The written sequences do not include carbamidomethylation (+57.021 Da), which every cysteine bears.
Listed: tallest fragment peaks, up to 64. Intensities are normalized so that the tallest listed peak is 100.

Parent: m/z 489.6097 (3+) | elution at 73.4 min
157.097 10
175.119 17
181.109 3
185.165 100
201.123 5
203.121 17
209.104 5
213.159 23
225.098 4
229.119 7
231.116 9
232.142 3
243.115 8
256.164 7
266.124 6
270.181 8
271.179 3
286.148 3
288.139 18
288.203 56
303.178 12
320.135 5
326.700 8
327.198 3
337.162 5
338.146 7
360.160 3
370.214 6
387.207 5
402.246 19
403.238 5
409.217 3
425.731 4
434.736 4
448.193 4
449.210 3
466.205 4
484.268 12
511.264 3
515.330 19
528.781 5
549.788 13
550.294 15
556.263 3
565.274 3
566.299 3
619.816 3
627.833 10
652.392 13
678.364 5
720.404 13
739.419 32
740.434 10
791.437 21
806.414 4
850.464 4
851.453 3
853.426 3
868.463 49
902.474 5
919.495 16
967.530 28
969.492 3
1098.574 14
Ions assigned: 175.119 (y1 +R); 232.142 (y2 +G); 303.178 (y3 +A); 402.246 (y4 +V); 515.330 (y5 +L); 652.392 (y6 +H); 326.700 (y6 2+); 739.419 (y7 +S); 370.214 (y7 2+); 868.463 (y8 +E); 434.736 (y8 2+); 967.530 (y9 +V); 484.268 (y9 2+); 1098.574 (y10 +M); 549.788 (y10 2+); 627.833 (y12 2+ +GV); 213.159 (b2 +IV); 270.181 (b3 +G); 286.148 (y3-NH3); 425.731 (y8-H2O 2+); 185.165 (a2); 157.097 (int. VG); 201.123 (int. VE-CO); 203.121 (int. VM-CO); 225.098 (int. SH); 229.119 (int. VE); 231.116 (int. VM); 256.164 (int. VGV); 288.139 (int. GVM); 360.160 (int. MVE); 387.207 (int. VGVM); 550.294 (y10 2+ 13C)
Proposed sequence: IVGVMVESHLVAGR
Certainty: 99%
Competing matches: n/a
Mods: none
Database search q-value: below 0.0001
Protein: Phospho-2-dehydro-3-deoxyheptonate aldolase (aroG, Q1LPQ1)

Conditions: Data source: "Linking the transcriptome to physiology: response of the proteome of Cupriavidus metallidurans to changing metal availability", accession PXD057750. Sample origin: Cupriavidus metallidurans CH34. Sample conditions: medium: Tris-buffered mineral salt medium with sodium gluconate. Proteolysis was carried out with trypsin. How were the spectra acquired? On Orbitrap Exploris 480, using HCD.